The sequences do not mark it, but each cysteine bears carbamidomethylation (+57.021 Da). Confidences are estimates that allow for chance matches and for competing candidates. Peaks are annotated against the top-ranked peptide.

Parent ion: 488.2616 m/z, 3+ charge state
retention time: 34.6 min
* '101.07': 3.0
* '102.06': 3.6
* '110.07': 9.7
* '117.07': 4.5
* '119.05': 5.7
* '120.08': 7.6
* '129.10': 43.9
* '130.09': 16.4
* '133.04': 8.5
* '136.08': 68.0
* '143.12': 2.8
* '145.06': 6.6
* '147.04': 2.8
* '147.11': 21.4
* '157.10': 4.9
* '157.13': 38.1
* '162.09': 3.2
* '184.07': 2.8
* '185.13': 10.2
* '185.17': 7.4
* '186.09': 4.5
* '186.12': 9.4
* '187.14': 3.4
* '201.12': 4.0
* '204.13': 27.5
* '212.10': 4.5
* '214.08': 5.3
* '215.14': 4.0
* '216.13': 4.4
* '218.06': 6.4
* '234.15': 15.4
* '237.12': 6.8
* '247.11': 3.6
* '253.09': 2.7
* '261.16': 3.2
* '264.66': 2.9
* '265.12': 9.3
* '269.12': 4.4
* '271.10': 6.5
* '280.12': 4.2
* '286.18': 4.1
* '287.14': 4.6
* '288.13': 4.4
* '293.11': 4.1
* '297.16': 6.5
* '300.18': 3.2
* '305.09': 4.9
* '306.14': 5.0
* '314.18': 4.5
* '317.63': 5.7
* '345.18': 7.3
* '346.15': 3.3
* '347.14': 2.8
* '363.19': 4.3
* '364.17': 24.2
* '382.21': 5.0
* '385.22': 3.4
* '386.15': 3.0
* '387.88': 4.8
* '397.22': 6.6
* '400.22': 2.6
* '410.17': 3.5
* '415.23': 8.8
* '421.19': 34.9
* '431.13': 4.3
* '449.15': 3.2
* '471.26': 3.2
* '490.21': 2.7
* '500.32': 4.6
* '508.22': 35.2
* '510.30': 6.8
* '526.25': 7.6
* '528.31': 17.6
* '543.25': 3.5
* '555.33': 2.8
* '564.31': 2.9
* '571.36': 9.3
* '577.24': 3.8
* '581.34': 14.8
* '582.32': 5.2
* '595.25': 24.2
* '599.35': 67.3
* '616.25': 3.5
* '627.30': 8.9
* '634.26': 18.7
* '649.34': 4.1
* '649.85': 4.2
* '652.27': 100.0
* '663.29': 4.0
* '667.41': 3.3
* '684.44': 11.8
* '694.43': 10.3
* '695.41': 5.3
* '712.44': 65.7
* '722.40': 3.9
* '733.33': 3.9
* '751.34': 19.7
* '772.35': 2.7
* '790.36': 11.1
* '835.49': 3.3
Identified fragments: 101.07 is imm Q, 117.07 is internal GS-CO, 129.10 is y1-H2O, 130.09 is y1-NH3, 133.04 is imm C(cam), 145.06 is internal GS, 147.11 is y1, 157.10 is internal VG, 157.13 is internal LA-CO, 185.13 is internal LA, 186.09 is internal GQ, 186.12 is b2, 187.14 is internal TL-CO, 204.13 is y2, 215.14 is internal TL, 218.06 is internal GC, 264.66 is b5²⁺, 269.12 is internal GQT-H2O, 286.18 is internal TLA, 287.14 is internal GQT, 297.16 is b3-NH3, 300.18 is b6²⁺, 305.09 is internal SGC, 314.18 is b3, 317.63 is y7-H2O²⁺, 346.15 is y3-H2O, 347.14 is y3-NH3, 364.17 is y3, 397.22 is b4-H2O, 400.22 is internal GQTL, 415.23 is b4, 421.19 is y4, 490.21 is y5-H2O, 500.32 is a5, 508.22 is y5, 510.30 is b5-H2O, 528.31 is b5, 571.36 is a6, 577.24 is y6-H2O, 581.34 is b6-H2O, 582.32 is b6-NH3, 595.25 is y6, 599.35 is b6, 634.26 is y7-H2O, 652.27 is y7, 684.44 is a7, 694.43 is b7-H2O, 695.41 is b7-NH3, 712.44 is b7, 733.33 is y8-H2O, 751.34 is y8
Putative peptide: KGQTLALVGSSGCGK
Confidence in the match: 99%
Mods: only the fixed ones
Elemental formula: C60H107N19O21S
Calculated monoisotopic mass: 1461.7610 Da
Bonds covered: 13 of 14
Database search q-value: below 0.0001
Measured neutral mass: 1461.763 Da

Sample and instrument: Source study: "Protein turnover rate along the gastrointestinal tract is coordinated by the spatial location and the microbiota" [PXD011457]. In terms of species, the sample is from Mus musculus. Recorded for this sample: fraction: SAX fraction pH 11. Enzymatic digestion was performed using trypsin. Fragmentation technique: HCD.